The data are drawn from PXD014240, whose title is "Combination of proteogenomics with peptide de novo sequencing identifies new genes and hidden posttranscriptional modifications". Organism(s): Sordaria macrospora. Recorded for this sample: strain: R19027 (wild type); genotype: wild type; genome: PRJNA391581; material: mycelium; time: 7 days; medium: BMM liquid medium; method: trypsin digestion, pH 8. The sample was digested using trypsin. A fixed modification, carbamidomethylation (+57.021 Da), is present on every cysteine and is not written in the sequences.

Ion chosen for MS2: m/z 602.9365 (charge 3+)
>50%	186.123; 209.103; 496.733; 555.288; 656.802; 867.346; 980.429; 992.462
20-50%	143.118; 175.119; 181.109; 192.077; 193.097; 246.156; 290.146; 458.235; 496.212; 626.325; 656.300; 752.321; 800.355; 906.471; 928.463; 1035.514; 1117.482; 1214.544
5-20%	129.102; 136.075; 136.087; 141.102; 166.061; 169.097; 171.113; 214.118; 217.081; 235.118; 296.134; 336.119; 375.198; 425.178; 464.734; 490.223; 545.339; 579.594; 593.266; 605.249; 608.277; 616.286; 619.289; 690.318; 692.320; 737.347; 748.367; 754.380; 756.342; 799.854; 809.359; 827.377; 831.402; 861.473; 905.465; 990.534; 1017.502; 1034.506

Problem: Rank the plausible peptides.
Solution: AHSEAPPHIDFDDEAR
Estimated confidence: 90%

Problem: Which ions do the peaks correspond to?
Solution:
m/z 209.10: b2
m/z 867.35: y7
m/z 980.43: y8
m/z 175.12: y1
m/z 752.32: y6
m/z 656.30: y11^2
m/z 1117.48: y9
m/z 246.16: y2
m/z 1214.54: y10
m/z 181.11: a2
m/z 496.21: b5
m/z 375.20: y3
m/z 593.27: b6
m/z 490.22: y4
m/z 169.10: int. AP
m/z 827.38: b8
m/z 141.10: int. AP-28
m/z 690.32: b7
m/z 799.85: y14^2
m/z 605.25: y5
m/z 217.08: int. SE
m/z 296.13: b3
m/z 756.34: y13^2
m/z 235.12: int. PH
m/z 425.18: b4
m/z 809.36: b8-18